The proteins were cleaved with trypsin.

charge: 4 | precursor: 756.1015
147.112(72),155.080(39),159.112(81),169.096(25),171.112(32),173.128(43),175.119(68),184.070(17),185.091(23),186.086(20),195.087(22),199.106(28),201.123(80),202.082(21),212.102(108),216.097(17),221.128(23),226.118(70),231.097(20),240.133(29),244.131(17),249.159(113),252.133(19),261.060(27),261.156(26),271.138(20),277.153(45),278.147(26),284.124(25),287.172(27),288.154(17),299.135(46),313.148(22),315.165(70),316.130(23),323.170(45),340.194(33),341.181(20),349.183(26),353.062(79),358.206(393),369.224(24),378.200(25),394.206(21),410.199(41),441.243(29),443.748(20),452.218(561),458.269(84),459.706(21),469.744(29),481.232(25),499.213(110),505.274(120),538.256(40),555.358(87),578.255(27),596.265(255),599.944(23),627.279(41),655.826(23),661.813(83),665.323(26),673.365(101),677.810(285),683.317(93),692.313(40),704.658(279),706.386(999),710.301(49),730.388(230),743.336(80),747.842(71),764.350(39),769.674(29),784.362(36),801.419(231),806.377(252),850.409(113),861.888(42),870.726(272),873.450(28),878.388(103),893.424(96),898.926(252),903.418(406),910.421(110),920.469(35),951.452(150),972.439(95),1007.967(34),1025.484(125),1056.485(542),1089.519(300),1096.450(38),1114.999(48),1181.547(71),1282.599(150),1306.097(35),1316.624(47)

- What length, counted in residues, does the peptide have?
  Its length is 31 residues.

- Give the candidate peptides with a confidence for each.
  #1 ISGGPPTNADPAM[Oxidation]GQTGHGTYGHAGPAFPNK (very strong)

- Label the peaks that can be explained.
  147.11 y1, 173.13 a2, 184.07 internal-SGG-H2O, 201.12 b2, 202.08 internal-SGG, 212.10 internal-GGP, 226.12 internal-AGP, 240.13 b3-H2O, 244.13 y2-NH3, 252.13 internal-GPP, 261.16 y2, 284.12 internal-ADP, 287.17 a4, 299.14 internal-SGGP, 313.15 internal-PTN, 315.17 b4, 316.13 internal-PAM[Oxidation], 340.19 y3-H2O, 341.18 y3-NH3, 358.21 y3, 394.21 b5-H2O, 410.20 internal-PPTN, 469.74 y9²⁺, 499.21 internal-PTNAD, 505.27 y4, 596.27 internal-PPTNAD, 673.37 y6, 704.66 y21³⁺, 730.39 y7, 801.42 y8, 806.38 y16²⁺, 870.73 y26³⁺, 898.93 y18²⁺, 910.42 b10, 972.44 y19²⁺, 1007.97 y20²⁺, 1056.49 y21²⁺, 1316.62 y13

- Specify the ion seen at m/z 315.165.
  m/z 315.165 represents b4, namely the first 4 residues (ISGG), charge 1+.

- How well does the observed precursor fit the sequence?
  Calc. m/z 756.1032, error -2.2 ppm.